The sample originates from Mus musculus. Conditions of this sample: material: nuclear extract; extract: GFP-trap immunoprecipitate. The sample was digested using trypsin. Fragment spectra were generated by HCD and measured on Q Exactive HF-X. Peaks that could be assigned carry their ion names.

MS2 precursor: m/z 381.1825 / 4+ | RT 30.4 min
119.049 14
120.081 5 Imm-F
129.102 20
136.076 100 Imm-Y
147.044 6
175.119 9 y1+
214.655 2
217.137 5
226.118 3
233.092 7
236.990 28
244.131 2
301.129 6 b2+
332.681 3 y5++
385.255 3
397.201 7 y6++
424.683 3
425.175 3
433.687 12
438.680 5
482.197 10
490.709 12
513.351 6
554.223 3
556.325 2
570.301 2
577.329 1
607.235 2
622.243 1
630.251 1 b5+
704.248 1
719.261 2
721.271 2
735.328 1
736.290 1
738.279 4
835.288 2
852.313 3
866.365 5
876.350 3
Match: YHAEEVEERFGR, 0.90
Chemical formula: C66H96N20O22 | Error: +0.1 ppm | Explained intensity: 43% | Cleavages seen: 5 of 11 | Taxon: Mus musculus | Observed mass: 1520.701 Da | Order not shown by the fragments: Y1-H2, A3-E5, E8-G11